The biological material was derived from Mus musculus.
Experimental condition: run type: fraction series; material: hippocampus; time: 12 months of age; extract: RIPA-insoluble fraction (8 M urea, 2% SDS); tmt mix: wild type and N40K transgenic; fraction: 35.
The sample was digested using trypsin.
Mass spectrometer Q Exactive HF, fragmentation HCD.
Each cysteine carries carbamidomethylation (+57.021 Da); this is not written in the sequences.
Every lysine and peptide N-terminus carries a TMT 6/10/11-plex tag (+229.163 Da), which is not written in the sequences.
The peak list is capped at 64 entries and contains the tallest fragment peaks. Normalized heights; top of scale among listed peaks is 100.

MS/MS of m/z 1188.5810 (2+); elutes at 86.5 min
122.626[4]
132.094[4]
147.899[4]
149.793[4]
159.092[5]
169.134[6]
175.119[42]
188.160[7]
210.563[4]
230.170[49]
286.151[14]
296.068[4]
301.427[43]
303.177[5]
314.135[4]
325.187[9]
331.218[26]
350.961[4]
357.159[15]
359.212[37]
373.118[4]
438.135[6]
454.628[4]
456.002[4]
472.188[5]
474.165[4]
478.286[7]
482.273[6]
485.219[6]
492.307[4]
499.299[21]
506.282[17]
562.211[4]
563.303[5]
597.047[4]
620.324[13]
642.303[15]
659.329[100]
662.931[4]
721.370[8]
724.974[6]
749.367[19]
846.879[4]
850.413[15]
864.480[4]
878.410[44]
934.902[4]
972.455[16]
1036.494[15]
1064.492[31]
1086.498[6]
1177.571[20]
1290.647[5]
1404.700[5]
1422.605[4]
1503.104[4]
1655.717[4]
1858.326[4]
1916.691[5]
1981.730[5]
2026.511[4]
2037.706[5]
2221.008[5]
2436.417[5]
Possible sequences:
#1 EFGGEEWILNPTDCPVQR	99%
Modifications: only the fixed ones
Precursor error: +2.3 ppm
Share of listed intensity explained: 77%
Bond coverage: 14 of 17
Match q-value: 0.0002
From protein: Unconventional myosin-IXa (Myo9a, Q8C170)
Location: 68-85
Observed mass: 2375.147 Da
Order taken from the database: P11-D13, P15-V16
Interpreted peaks:
175.12,y1
303.18,y2
499.30,y4
659.33,y5
972.46,y8
1086.50,y9
359.21,b1
506.28,b2
563.30,b3
620.32,b4
749.37,b5
878.41,b6
1064.49,b7
1177.57,b8
1290.65,b9
1404.70,b10
286.15,y2-NH3
482.27,y4-NH3
642.30,y5-NH3
331.22,a1
478.29,a2
721.37,a5
850.41,a6
1036.49,a7
314.14,int. PTD
325.19,int. LNP
357.16,int. CPV
373.12,int. DCP
472.19,int. DCPV
474.17,int. PTDC
485.22,int. CPVQ
159.09,immonium W
230.17,cleaved tag